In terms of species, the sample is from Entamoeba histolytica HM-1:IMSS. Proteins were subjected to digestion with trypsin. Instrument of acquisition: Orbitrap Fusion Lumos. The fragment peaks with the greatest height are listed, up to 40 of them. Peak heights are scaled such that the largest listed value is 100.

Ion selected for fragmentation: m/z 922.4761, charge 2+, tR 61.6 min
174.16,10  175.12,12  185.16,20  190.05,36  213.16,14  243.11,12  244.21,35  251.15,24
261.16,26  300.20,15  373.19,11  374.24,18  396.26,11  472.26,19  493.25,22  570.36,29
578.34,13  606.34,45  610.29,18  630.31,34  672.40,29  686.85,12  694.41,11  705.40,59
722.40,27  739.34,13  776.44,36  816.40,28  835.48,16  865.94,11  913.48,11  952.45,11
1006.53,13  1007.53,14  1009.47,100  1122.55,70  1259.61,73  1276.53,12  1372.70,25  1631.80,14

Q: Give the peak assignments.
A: y1 +R (175.12), y5 (610.29), y6 +E (739.34), y8 +NV (952.45), y9 +G (1009.47), y10 +L (1122.55), y11 +H (1259.61), y11^2 (630.31), y12 +L (1372.70), y12^2 (686.85), y15 +AGM (1631.80), y15^2 (816.40), y16^2 +V (865.94), b2 +IV (213.16), b5 +AGM (472.26), b7 +LH (722.40), b8 +L (835.48), a2 (185.16), a7 (694.41), parent-H2O^2 (913.48), internal-LH (251.15), internal-AGML (373.19)

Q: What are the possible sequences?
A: {"IVAGMLHLGNVEYSQGR": "very strong, 99%"}